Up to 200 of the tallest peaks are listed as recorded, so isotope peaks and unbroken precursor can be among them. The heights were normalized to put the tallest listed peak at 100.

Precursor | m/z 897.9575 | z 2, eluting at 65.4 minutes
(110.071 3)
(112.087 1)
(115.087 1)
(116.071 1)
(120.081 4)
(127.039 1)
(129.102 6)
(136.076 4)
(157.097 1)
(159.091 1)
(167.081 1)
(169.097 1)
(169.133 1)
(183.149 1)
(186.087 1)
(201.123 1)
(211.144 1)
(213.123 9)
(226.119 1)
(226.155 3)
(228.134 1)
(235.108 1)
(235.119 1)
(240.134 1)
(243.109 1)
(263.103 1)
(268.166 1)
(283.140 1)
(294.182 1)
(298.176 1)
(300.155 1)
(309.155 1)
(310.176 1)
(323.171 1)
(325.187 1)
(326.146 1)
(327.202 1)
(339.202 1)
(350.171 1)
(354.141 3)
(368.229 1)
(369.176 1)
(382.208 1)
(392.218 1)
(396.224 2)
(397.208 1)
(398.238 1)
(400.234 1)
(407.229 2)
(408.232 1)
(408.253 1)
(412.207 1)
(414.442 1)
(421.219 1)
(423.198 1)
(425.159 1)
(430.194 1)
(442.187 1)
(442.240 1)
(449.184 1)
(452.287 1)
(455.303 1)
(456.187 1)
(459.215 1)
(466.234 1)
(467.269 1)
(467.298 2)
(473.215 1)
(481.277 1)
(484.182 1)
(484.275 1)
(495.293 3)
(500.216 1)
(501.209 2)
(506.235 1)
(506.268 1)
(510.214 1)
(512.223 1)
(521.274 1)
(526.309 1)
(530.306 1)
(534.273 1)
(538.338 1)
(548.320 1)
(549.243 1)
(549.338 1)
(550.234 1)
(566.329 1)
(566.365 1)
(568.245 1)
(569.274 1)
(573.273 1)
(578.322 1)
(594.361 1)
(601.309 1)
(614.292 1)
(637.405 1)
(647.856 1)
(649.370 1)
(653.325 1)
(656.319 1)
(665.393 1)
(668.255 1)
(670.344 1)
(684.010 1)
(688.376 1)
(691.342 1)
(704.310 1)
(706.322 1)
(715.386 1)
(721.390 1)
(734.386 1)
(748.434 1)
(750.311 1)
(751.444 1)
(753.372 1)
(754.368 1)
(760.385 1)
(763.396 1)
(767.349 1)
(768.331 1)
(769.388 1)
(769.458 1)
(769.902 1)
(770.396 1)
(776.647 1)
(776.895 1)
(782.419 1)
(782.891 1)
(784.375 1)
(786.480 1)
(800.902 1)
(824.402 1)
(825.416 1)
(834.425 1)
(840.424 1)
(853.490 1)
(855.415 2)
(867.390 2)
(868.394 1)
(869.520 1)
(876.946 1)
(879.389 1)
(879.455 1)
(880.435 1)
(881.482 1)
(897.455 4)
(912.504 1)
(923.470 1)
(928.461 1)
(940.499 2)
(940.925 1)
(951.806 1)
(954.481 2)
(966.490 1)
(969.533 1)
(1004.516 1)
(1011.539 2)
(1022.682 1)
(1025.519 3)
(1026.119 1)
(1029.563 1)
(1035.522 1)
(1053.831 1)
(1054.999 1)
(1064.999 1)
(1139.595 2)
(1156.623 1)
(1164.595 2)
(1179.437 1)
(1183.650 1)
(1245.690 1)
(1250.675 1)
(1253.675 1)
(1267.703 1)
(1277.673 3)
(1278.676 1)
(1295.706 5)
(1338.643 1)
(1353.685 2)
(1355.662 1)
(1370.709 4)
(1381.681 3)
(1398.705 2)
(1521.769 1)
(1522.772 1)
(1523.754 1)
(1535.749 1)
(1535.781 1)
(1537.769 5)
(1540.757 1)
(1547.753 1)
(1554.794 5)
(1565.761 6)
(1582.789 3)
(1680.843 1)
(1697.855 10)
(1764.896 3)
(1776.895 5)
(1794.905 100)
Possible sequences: {"[Gln->pyro-Glu]-QGGQFLRAVAQRCPSPP": "99%"}
Calculated monoisotopic mass: 1793.8995 Da
Error: +0.5 ppm
Taxon: Homo sapiens
Precursor neutral mass: 1793.900 Da
Residues whose order the peaks leave open: Q1-Q4
Ion assignments: 112.087: imm. R-NH3 | 116.071: y1+ | 120.081: imm. F | 213.123: y2+ | 243.109: int GGQ | 300.155: y3+ | 326.146: a4+ | 354.141: b4+ | 397.208: y4+ | 421.219: b8++ | 459.215: int AQRC | 473.215: a5+ | 484.182: b5-NH3+ | 500.216: y5+ | 501.209: b5+ | 506.268: b10++ | 614.292: b6+ | 647.856: y12++ | 656.319: y6+ | 691.342: b13-NH3++ | 721.390: y13++ | 753.372: b7-NH3+ | 767.349: y7-NH3+ | 770.396: b7+ | 782.891: b15-H2O++ | 784.375: y7+ | 824.402: b8-NH3+ | 840.424: b16++ | 855.415: y8+ | 912.504: a9+ | 923.470: b9-NH3+ | 940.499: b9+ | 954.481: y9+ | 1011.539: b10+ | 1025.519: y10+ | 1139.595: b11+ | 1164.595: y11-NH3+ | 1267.703: a12+ | 1295.706: b12+ | 1370.709: a13+ | 1381.681: b13-NH3+ | 1398.705: b13+ | 1554.794: a15+ | 1565.761: b15-NH3+ | 1582.789: b15+ | 1794.905: precursor+

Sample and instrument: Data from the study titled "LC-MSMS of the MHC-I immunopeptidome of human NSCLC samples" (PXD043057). Sample source (organism): Homo sapiens. Recorded for this sample: material: lung tumor tissue; clinical group: non-small cell lung carcinoma; extract: MHC class I immunoprecipitation (W6/32), eluted peptides. Digestion protocol: none (no protease). The peptides were measured on orbitrap.